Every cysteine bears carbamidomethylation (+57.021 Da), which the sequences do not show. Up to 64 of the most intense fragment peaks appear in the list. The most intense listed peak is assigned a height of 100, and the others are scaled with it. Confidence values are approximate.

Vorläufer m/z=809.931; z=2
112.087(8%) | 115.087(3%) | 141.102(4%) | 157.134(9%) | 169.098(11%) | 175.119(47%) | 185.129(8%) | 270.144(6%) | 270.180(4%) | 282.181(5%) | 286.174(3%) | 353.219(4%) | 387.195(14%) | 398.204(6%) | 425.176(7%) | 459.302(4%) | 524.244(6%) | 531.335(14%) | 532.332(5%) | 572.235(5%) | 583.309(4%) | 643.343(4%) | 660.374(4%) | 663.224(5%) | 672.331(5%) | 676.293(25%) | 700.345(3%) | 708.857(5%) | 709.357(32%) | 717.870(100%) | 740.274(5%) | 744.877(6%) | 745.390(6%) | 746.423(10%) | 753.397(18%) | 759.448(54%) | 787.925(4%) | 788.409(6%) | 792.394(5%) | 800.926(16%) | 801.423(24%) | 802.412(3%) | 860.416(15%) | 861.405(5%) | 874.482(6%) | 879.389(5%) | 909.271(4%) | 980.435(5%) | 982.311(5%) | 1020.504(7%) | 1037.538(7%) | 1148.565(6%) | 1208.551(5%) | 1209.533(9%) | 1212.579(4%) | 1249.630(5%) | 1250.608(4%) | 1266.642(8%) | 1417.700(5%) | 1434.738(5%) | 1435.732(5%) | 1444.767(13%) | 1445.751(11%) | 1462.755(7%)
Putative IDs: {"IAPATQYDVESIRR": "99%"}
Mods: none
Formula: C70H115N21O23
Intensity explained: 73%
Bonds covered: 11 of 13
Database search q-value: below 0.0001
Neutral mass: 1617.847 Da
Residues whose order the peaks leave open: S11-R13
Assigned peaks:
112.087(8%) imm. R-NH3 | 115.087(3%) none | 141.102(4%) int(AP-CO) | 157.134(9%) a2 | 169.098(11%) int(AP) | 175.119(47%) y1 | 185.129(8%) b2 | 270.144(6%) int(PAT) | 270.180(4%) none | 282.181(5%) b3 | 286.174(3%) none | 353.219(4%) b4 | 387.195(14%) none | 398.204(6%) int(PATQ) | 425.176(7%) none | 459.302(4%) none | 524.244(6%) none | 531.335(14%) y4 | 532.332(5%) none | 572.235(5%) none | 583.309(4%) y9²⁺ | 643.343(4%) none | 660.374(4%) y5 | 663.224(5%) none | 672.331(5%) none | 676.293(25%) int(PATQYD) | 700.345(3%) none | 708.857(5%) y12-H2O²⁺ | 709.357(32%) y12-NH3²⁺ | 717.870(100%) y12²⁺ | 740.274(5%) none | 744.877(6%) y13-NH3²⁺ | 745.390(6%) b7 | 746.423(10%) none | 753.397(18%) y13²⁺ | 759.448(54%) y6 | 787.925(4%) none | 788.409(6%) none | 792.394(5%) none | 800.926(16%) p-H2O²⁺ | 801.423(24%) p-NH3²⁺ | 802.412(3%) none | 860.416(15%) b8 | 861.405(5%) none | 874.482(6%) y7 | 879.389(5%) none | 909.271(4%) none | 980.435(5%) none | 982.311(5%) none | 1020.504(7%) y8-NH3 | 1037.538(7%) y8 | 1148.565(6%) y9-NH3 | 1208.551(5%) none | 1209.533(9%) none | 1212.579(4%) none | 1249.630(5%) y10-NH3 | 1250.608(4%) none | 1266.642(8%) y10 | 1417.700(5%) y12-NH3 | 1434.738(5%) y12 | 1435.732(5%) y12 iso1 | 1444.767(13%) none | 1445.751(11%) none | 1462.755(7%) none

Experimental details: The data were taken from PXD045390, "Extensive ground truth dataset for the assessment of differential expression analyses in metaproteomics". Digestion enzyme: trypsin. Acquisition: HCD on Orbitrap Exploris 480.